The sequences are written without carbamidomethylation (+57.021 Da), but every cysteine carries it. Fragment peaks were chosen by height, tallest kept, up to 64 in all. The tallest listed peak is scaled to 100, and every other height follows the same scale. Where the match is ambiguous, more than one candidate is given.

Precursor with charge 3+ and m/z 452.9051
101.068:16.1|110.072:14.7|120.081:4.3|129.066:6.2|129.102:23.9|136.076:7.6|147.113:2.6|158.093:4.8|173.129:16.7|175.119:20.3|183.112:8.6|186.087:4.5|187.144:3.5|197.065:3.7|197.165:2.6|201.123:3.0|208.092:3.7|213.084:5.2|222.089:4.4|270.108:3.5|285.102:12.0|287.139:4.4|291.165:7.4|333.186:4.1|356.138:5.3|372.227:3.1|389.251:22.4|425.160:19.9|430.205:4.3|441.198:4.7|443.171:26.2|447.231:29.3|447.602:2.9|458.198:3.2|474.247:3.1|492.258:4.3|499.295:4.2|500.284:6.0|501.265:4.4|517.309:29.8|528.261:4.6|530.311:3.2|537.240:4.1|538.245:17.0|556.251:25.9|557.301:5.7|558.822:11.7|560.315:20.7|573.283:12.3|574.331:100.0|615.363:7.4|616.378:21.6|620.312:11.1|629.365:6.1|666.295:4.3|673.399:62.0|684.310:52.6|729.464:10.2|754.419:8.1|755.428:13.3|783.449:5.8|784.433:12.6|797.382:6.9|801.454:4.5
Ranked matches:
  HM[Oxidation]ASLQVGQTIR (0.99)
Mods: oxidation on M2
Bond coverage: 9 of 11
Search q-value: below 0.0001
Neutral mass: 1355.693 Da
Order taken from the database: H1-M2, T10-I11
What each peak is:
101.068:16.1 unassigned|110.072:14.7 imm. H|120.081:4.3 unassigned|129.066:6.2 unassigned|129.102:23.9 unassigned|136.076:7.6 unassigned|147.113:2.6 unassigned|158.093:4.8 y1-NH3|173.129:16.7 internal SL-CO|175.119:20.3 y1|183.112:8.6 internal SL-H2O|186.087:4.5 internal GQ|187.144:3.5 unassigned|197.065:3.7 unassigned|197.165:2.6 unassigned|201.123:3.0 internal SL|208.092:3.7 unassigned|213.084:5.2 b4-H2O^2|222.089:4.4 b4^2|270.108:3.5 unassigned|285.102:12.0 b2|287.139:4.4 unassigned|291.165:7.4 unassigned|333.186:4.1 unassigned|356.138:5.3 b3|372.227:3.1 y3-NH3|389.251:22.4 y3|425.160:19.9 b4-H2O|430.205:4.3 unassigned|441.198:4.7 unassigned|443.171:26.2 b4|447.231:29.3 parent-NH3^3|447.602:2.9 unassigned|458.198:3.2 unassigned|474.247:3.1 unassigned|492.258:4.3 b5-CH4SO|499.295:4.2 y4-H2O|500.284:6.0 y4-NH3|501.265:4.4 unassigned|517.309:29.8 y4|528.261:4.6 a5|530.311:3.2 unassigned|537.240:4.1 unassigned|538.245:17.0 b5-H2O|556.251:25.9 b5|557.301:5.7 y5-NH3|558.822:11.7 unassigned|560.315:20.7 unassigned|573.283:12.3 unassigned|574.331:100.0 y5|615.363:7.4 unassigned|616.378:21.6 unassigned|620.312:11.1 b6-CH4SO|629.365:6.1 unassigned|666.295:4.3 unassigned|673.399:62.0 y6|684.310:52.6 b6|729.464:10.2 unassigned|754.419:8.1 unassigned|755.428:13.3 unassigned|783.449:5.8 y7-H2O|784.433:12.6 y7-NH3|797.382:6.9 unassigned|801.454:4.5 y7
Probable co-eluting peptide: KLGSDKIVQITR, charge 3, m/z 453.28; its peaks: b5 (501.265), y5 (616.378), b6 (629.365), y6 (729.464)

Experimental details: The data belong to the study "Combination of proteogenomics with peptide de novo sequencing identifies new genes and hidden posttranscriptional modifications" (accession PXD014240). The biological source of the sample is Sordaria macrospora. Experimental condition: strain: R19027 (wild type); genotype: wild type; genome: PRJNA391581; material: mycelium; time: 7 days; medium: BMM liquid medium; method: trypsin digestion, pH 8. Enzyme used for proteolysis: trypsin.